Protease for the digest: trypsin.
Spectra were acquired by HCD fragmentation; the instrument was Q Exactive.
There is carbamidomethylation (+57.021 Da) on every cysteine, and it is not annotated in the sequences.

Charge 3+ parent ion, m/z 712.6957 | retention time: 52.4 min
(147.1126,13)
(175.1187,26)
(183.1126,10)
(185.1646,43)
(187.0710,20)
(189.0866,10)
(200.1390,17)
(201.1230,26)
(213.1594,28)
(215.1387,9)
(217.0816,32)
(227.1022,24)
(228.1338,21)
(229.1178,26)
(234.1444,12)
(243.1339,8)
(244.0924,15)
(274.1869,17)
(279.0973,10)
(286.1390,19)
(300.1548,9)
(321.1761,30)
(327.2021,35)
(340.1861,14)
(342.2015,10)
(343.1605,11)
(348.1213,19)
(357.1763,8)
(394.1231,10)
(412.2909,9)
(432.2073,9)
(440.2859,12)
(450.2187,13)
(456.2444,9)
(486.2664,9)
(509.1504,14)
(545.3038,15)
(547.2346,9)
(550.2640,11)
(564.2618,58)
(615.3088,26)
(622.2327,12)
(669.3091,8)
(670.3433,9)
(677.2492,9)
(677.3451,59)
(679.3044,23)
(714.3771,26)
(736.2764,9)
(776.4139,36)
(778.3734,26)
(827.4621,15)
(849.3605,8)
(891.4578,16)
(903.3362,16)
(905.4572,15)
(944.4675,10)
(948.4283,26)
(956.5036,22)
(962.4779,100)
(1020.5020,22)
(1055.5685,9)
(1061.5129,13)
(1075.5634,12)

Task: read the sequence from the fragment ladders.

Precursor m/z 712.6957, charge 3+, neutral mass 2135.065 Da.

y ions, from the C-terminus, starting at water plus a proton (19.018):
y1 147.1126: +128.0948 = K
y2 234.1444: +87.0318 = S
y3 321.1761: +87.0317 = S
y4 450.2187: +129.0426 = E
y5 564.2618: +114.0431 = N
y6 677.3451: +113.0833 = L/I
y7 776.4139: +99.0688 = V
y8 905.4572: +129.0433 = E
y9 962.4779: +57.0207 = G
y10 1075.5634: +113.0855 = L/I
The gap from the last y ion to the whole peptide (MH+) is 1060.51, which corresponds to an unread stretch

b series read N-terminus first; origin at a proton (1.007):
b2 213.1594: +212.1521 = tentatively L/I + V, order unknown
b3 327.2021: +114.0427 = N
b4 440.2859: +113.0838 = L/I
b6 670.3433: +230.0574 = tentatively D + D
b8 948.4283: +278.0850 = tentatively D + Y, or M + M(+15.99), order unknown
b9 1061.5129: +113.0846 = L/I

Sequence with mass gaps: [gap 212.1521]NL[gap 230.0574][gap 278.0850]LLGEVLNESSK. Each L may be isoleucine.

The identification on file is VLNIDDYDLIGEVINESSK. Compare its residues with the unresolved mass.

The gap of 212.1521 is VL, calculated 212.152.
The gap of 230.0574 is DD, calculated 230.054.
The gap of 278.0850 is YD, calculated 278.090.
Its calculated mass is 2135.063 Da, and the precursor gives 2135.065.

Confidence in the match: 0.99
Assigned peaks:
147.1126: y(1)
185.1646: a(2)
187.0710: internal-GE
200.1390: internal-LN-CO
201.1230: internal-ID-CO
213.1594: b(2)
228.1338: internal-LN
229.1178: internal-ID
234.1444: y(2)
244.0924: internal-NE
279.0973: internal-DY
286.1390: internal-GEV
300.1548: internal-IGE
321.1761: y(3)
327.2021: b(3)
342.2015: internal-DLI
343.1605: internal-NID
357.1763: internal-INE
394.1231: internal-DDY
412.2909: a(4)
432.2073: y(4)-H2O
440.2859: b(4)
450.2187: y(4)
456.2444: internal-LNID
509.1504: internal-DDYD
547.2346: y(5)-NH3
564.2618: y(5)
670.3433: b(6)
677.3451: y(6)
776.4139: y(7)
905.4572: y(8)
944.4675: y(9)-H2O
948.4283: b(8)
962.4779: y(9)
1061.5129: b(9)
1075.5634: y(10)
Probably mixed in: TDMVDDPELVELVEM[Oxidation]EVR, 3+, precursor 712.33. Ions: y(1) 175.1187, b(2) 217.0816, y(2) 274.1869, b(3) 348.1213, y(4) 550.2640, y(5) 679.3044, y(6) 778.3734, y(7) 891.4578, b(8) 903.3362, y(8) 1020.5020